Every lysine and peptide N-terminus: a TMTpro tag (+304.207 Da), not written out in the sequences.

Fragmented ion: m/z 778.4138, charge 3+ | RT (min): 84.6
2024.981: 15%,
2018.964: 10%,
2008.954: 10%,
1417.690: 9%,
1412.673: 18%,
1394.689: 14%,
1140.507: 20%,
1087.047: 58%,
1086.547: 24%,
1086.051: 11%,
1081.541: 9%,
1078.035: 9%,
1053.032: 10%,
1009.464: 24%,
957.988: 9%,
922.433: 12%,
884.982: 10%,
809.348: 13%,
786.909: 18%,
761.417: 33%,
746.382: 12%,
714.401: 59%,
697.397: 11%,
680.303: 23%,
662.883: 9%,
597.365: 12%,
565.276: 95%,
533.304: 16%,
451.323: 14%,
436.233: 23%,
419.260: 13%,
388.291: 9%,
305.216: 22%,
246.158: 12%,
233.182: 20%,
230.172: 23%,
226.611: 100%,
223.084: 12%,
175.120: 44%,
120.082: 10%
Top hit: NNLDKMSIEDENFR
Match confidence: 0.99
Other contenders: none close
Precursor mass error: +9.3 ppm
Matched intensity: 48%
Bond coverage: 11 of 13
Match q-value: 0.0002
Protein: Zinc finger CCCH domain-containing protein 14 (Zc3h14, Q8BJ05)
Position in protein: 279-292
Taxon: Mus musculus
Peak assignments:
- 120.082: immonium F
- 175.120: y(1)+
- 305.216: tag ion
- 419.260: b(1)+
- 436.233: y(3)+
- 533.304: b(2)+
- 565.276: y(4)+
- 597.365: b(5)++
- 662.883: b(6)++
- 680.303: y(5)+
- 697.397: b(7)-H2O++
- 761.417: b(4)+
- 786.909: y(10)++
- 809.348: y(6)+
- 884.982: b(10)++
- 922.433: y(7)+
- 957.988: y(13)++
- 1009.464: y(8)+
- 1140.507: y(9)+

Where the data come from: Derived from Mus musculus. Recorded for this sample: run type: fraction series; material: neocortex; fraction: basic pH fraction 64. The enzyme used for digestion was trypsin. Spectra were acquired by HCD fragmentation; the instrument was Orbitrap Exploris 480.